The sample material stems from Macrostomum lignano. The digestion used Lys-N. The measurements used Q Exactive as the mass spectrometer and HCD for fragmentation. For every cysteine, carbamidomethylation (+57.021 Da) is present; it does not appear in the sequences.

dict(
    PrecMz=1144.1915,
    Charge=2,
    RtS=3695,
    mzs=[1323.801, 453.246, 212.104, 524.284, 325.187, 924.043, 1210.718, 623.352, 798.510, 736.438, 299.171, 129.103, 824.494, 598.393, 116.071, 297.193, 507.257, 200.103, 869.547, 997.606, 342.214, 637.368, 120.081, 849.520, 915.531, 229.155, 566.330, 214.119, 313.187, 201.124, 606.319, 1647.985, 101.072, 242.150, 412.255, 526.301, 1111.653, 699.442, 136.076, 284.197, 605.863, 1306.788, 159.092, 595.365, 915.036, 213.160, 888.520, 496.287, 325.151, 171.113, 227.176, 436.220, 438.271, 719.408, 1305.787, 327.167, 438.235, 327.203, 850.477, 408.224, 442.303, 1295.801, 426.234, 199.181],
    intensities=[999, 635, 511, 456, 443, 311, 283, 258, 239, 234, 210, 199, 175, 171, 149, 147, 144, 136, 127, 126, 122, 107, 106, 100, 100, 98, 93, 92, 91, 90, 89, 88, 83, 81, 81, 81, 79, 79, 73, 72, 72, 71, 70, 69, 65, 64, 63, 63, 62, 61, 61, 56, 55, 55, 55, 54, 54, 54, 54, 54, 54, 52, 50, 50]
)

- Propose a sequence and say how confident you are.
  KLLSGVTVAQGGVLPNIQAVLLP (prob. 99%)

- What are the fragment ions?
  101.072 -> immonium Q, 116.071 -> y1, 214.119 -> internal GGV, 229.155 -> y2, 284.197 -> internal AVL, 299.171 -> internal VAQ, 313.187 -> internal IQA, 325.187 -> internal LPN, 327.203 -> internal GGVL, 412.255 -> internal IQAV, 438.271 -> internal LPNI, 442.303 -> b4, 453.246 -> internal PNIQ, 524.284 -> internal PNIQA, 598.393 -> b6, 605.863 -> b13^2, 623.352 -> internal PNIQAV, 699.442 -> b7, 798.510 -> b8, 824.494 -> b17^2, 869.547 -> b9, 888.520 -> b18^2, 915.036 -> b19-H2O^2, 915.531 -> b19-NH3^2, 924.043 -> b19^2, 997.606 -> b10, 1111.653 -> b12, 1210.718 -> b13, 1295.801 -> a14, 1305.787 -> b14-H2O, 1306.788 -> b14-H2O+i, 1323.801 -> b14, 1647.985 -> b17

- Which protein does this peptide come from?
  Histone H2A (BOX15_Mlig032225g2, A0A267ETD6), residues 113 to 135; the same sequence is also encoded elsewhere (other genes: 2).

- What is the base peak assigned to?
  The peak at m/z 1323.801 is the ion b14, which here means the first 14 residues (KLLSGVTVAQGGVL), charge 1+.

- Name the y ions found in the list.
  y1 and y2.